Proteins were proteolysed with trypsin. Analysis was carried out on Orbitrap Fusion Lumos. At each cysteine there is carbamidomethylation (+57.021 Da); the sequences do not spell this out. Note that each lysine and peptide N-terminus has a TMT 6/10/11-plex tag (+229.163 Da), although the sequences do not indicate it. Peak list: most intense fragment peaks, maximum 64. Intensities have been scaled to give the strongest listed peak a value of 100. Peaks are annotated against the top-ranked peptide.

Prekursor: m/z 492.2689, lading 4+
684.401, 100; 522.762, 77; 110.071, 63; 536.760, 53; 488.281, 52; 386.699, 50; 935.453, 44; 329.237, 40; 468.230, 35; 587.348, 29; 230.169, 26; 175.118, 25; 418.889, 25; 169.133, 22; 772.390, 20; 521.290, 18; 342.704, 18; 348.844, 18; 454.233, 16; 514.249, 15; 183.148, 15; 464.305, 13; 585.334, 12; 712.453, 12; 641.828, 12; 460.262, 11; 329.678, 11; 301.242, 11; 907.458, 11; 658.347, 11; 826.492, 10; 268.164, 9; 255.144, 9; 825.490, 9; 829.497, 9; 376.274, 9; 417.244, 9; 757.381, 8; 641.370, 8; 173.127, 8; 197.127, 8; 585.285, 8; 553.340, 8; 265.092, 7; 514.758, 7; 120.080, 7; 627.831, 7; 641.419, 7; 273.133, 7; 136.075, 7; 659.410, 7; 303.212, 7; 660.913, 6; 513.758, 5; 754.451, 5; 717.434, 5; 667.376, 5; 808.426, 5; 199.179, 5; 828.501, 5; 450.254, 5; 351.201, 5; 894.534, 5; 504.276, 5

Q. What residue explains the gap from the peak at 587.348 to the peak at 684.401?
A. Delta = 97.053; match: proline (P) (residue mass 97.053).

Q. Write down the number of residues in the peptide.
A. 15 residues long.

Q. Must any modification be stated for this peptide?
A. No, there is none to report.

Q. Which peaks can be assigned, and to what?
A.
110.07 immonium H
136.08 immonium Y
169.13 internal-PV-CO
175.12 y1
197.13 internal-PV
230.17 cleaved tag
268.16 internal-PVA
329.68 b4++
342.70 y6++
386.70 b5++
417.24 y3
450.25 b2
468.23 b6++
488.28 y4
521.29 b3
536.76 b7++
585.29 b8++
587.35 y5
641.83 b9++
658.35 b4
667.38 y6-NH3
684.40 y6
772.39 b5
894.53 y8
907.46 a6
935.45 b6

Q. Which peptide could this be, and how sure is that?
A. YGAHNYHPLPVALER (near certain)

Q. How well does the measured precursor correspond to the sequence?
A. Against the calculated m/z of 492.2679, the error is +2.1 ppm.

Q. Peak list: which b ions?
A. b2, b3, b4, b5, b6, b7, b8 and b9.

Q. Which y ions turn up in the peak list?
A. y1, y3, y4, y5, y6 and y8.